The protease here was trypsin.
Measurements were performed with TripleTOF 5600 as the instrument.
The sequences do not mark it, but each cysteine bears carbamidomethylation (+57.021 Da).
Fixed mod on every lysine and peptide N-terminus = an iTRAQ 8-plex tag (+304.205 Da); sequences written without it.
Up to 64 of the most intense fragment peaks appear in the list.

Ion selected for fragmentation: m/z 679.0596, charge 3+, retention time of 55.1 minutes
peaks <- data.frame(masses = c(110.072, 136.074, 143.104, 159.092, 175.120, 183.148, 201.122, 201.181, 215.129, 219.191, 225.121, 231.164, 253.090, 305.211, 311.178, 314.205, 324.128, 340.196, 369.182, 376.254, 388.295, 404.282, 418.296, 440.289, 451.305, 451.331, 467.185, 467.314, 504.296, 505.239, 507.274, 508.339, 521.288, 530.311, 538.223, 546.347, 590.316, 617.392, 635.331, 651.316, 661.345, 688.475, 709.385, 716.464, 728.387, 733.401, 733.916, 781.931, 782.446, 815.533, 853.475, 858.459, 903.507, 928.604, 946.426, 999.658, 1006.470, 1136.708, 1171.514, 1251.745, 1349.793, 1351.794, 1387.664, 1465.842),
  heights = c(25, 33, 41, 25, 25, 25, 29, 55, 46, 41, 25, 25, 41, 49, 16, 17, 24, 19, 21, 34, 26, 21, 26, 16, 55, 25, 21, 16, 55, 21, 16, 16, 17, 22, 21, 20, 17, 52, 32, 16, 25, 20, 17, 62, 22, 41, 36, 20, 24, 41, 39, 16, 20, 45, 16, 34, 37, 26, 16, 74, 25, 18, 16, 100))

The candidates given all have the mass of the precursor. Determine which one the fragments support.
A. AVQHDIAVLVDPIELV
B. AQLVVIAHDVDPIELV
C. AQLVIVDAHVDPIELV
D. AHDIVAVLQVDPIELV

Option B.

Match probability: 99%
What each peak is:
ion	m/z
imm H	110.072
b1	376.254
internal QLVV	440.289
b3	617.392
b4	716.464
b12++	781.931
b5	815.533
b6	928.604
b7	999.658
b8	1136.708
b9	1251.745
b11	1465.842